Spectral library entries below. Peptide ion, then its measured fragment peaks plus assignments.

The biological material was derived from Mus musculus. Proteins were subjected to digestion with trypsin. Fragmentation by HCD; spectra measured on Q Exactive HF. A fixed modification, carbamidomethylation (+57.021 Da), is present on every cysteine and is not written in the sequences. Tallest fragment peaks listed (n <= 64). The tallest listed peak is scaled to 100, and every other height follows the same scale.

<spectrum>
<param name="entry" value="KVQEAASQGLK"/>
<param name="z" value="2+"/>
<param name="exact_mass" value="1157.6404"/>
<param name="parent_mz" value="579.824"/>
<Mz>120.08 129.10 130.09 136.08 147.11 157.11 158.09 175.12 183.15 195.11 204.13 211.14 212.14 218.15 222.91 222.93 230.11 248.16 255.15 259.44 260.20 263.14 276.13 286.15 287.14 302.12 304.98 305.18 306.14 317.22 320.12 352.20 362.21 388.20 406.21 416.19 423.22 434.20 452.25 457.19 475.25 499.26 503.19 509.27 515.33 519.29 520.21 535.29 544.28 545.26 559.29 561.31 562.22 562.30 674.38 803.43 914.45 931.49 1030.55</Mz>
<relInt>38 100 20 7 51 4 7 57 9 5 6 5 5 17 8 9 8 29 8 4 19 21 8 15 4 21 4 50 5 16 13 7 4 5 8 21 15 8 26 4 6 5 10 8 19 7 27 6 6 6 10 18 4 40 7 5 9 22 18</relInt>
<label>"" "y1-H2O" "y1-NH3" "" "y1" "" "" "" "" "" "" "b2-NH3" "" "" "" "" "" "" "" "" "y2" "" "" "" "" "" "" "" "" "y3" "" "" "" "" "" "" "" "" "" "" "" "" "" "" "" "" "" "" "" "" "" "" "" "" "y7" "y8" "y9-NH3" "y9" "y10"</label>
</spectrum>
Chance of being right: 0.99

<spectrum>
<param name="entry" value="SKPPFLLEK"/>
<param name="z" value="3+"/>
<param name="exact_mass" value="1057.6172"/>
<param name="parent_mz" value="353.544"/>
<Mz>120.08 123.89 129.07 129.10 129.11 130.09 136.08 143.12 147.11 156.08 157.10 159.09 167.12 169.10 175.12 181.10 185.16 187.14 191.61 191.62 195.09 195.11 199.18 201.47 207.11 209.17 212.10 212.14 215.14 216.13 220.77 222.12 222.19 227.17 233.16 240.09 240.13 243.13 244.16 245.13 254.15 258.14 263.14 276.15 278.15 282.18 294.18 295.18 296.16 304.98 313.19 322.21 342.18 351.20 389.24 393.21 425.25 451.26 496.25 498.27 502.32 540.28 549.31 557.31</Mz>
<relInt>100 1 2 62 2 28 13 2 33 2 1 2 2 2 15 2 2 2 2 12 1 3 8 1 2 2 3 7 9 10 2 2 6 6 3 2 6 3 6 3 13 28 10 17 3 2 3 2 7 3 7 3 10 10 18 18 2 2 2 3 13 12 2 6</relInt>
<label>"imm F" "" "" "y1-H2O" "" "y1-NH3" "" "" "y1" "" "b3++" "" "internal PP-CO" "" "" "" "" "" "" "" "" "internal PP" "internal LL-CO" "" "" "" "" "" "internal LE-CO" "b2" "" "" "" "internal LL" "" "" "" "internal LE" "" "internal PF" "" "y2-H2O" "" "y2" "" "" "" "b3-H2O" "b3-NH3" "" "b3" "" "internal PPF" "" "y3" "b4-NH3" "" "" "" "" "y4" "b5-NH3" "" "b5"</label>
</spectrum>
Chance of being right: 0.99